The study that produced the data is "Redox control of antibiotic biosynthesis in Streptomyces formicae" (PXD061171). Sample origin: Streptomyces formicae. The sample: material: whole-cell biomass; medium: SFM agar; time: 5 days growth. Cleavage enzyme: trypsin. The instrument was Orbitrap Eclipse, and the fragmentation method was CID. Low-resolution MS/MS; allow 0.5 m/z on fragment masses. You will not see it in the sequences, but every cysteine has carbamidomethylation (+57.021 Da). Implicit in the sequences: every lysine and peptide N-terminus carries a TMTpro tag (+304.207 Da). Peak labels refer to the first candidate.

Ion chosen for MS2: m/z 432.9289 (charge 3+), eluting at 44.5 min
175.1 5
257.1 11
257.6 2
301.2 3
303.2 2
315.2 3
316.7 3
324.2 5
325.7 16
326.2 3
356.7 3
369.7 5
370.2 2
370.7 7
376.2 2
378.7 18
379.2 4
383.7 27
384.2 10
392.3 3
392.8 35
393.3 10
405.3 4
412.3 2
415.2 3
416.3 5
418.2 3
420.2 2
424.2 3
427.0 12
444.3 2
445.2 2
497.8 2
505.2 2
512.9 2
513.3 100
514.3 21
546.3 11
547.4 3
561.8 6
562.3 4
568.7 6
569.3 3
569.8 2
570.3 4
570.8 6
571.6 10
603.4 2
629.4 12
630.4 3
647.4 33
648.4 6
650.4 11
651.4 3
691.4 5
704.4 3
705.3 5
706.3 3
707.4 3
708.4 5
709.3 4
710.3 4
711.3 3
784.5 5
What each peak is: y1 +R at 175.1, y2 +Q at 303.2, y3 +L at 416.3, y4 +P at 513.3, y4(2+) at 257.1, y5 +H at 650.4, y5(2+) at 325.7, y6(2+) +T at 376.2, b2 +QL at 546.3, b3 +T at 647.4, b4 +H at 784.5, b4(2+) at 392.8, b6(2+) +PL at 497.8, b7(2+) +Q at 561.8, b3-H2O at 629.4, b4-H2O(2+) at 383.7, a1 at 405.3, prec-H2O(3+) at 427.0, y4+i at 514.3, b2+i at 547.4, b3+i at 648.4, y5+i at 651.4
Call: QLTHPLQR
Reliability: near certain
Other contenders: none in contention
PTMs: only the fixed ones; Formula: C51[13C]7H98N16[15N]2O15; Precursor error: +1.1 ppm; Explained intensity: 66%; Bonds covered: 6 of 7; Protein: Desferrioxamine E transporter (KY5_2920, A0A291Q8Q3); Residues: 177-184; Order not fixed by the main ion series: Q1-L2